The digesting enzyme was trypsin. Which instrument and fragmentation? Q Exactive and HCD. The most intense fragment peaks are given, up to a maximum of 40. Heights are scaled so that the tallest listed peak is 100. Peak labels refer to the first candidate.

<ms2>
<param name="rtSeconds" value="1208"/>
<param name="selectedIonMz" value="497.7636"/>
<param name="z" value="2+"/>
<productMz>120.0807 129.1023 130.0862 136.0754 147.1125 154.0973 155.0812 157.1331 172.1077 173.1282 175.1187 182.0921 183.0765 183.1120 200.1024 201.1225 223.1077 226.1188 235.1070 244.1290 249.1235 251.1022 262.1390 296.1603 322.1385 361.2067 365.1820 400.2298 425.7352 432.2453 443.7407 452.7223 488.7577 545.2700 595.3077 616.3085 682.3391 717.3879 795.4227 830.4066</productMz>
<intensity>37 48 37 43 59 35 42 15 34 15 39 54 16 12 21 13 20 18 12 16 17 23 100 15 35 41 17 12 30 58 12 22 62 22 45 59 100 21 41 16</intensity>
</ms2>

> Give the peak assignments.
y1-18 at 129.1023, y1-17 at 130.0862, imm Y at 136.0754, y1 at 147.1125, a2 at 172.1077, internal LS-28 at 173.1282, b2-18 at 182.0921, b2-17 at 183.0765, internal LS-18 at 183.1120, b2 at 200.1024, internal LS at 201.1225, internal SY-28 at 223.1077, internal YA at 235.1070, y2-18 at 244.1290, internal SY at 251.1022, y2 at 262.1390, b3-17 at 296.1603, internal SYA at 322.1385, y3 at 361.2067, y4 at 432.2453, p-18(2+) at 488.7577, b5-18 at 545.2700, y5 at 595.3077, b6-18 at 616.3085, y6 at 682.3391, y7 at 795.4227, b8-18 at 830.4066

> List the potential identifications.
QALSYAVDK (confidence 99%)

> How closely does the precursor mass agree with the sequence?
Expected m/z 497.7638; deviation -0.5 ppm.

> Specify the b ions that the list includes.
b2.

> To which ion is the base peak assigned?
Peak m/z 682.3391 -> y6: the last 6 residues (SYAVDK), charge 1+.

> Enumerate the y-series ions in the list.
y1, y2, y3, y4, y5, y6 and y7.